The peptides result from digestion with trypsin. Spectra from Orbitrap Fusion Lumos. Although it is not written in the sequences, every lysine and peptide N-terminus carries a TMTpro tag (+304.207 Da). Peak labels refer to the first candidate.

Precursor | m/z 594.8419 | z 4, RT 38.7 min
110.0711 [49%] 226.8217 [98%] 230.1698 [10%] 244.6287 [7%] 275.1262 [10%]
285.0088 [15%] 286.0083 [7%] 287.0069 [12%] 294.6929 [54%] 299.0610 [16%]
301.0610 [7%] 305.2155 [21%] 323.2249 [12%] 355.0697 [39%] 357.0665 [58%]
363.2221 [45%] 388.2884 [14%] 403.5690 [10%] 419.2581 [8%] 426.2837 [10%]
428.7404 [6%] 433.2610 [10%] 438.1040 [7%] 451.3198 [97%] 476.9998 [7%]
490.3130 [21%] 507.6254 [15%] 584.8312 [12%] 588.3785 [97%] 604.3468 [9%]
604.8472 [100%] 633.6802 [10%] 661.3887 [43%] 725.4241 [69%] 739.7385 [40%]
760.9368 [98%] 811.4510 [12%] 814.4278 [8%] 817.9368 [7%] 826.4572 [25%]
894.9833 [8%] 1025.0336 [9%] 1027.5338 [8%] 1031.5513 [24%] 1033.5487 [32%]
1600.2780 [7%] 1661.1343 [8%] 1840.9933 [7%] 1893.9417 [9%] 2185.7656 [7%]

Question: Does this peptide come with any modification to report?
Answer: No, none to report.

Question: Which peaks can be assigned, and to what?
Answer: 451.3198 = y1+ +K; 588.3785 = y2+ +H; 294.6929 = y2++; 363.2221 = y3++ +H; 428.7404 = y4++ +M; 584.8312 = y7++ +LQA; 419.2581 = b1+ +N; 426.2837 = b2++ +K; 490.3130 = b3++ +Q; 604.8472 = b5++ +ND; 661.3887 = b6++ +L; 760.9368 = b8++ +QA; 826.4572 = b9++ +M; 894.9833 = b10++ +H; 817.9368 = b9-NH3++; 275.1262 = internal HH; 110.0711 = imm(H); 305.2155 = intact tag

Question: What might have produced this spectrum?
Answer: NKQNDLQAMHHK - almost certain

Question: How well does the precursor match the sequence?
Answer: Calc. m/z 594.8401, error +3.0 ppm.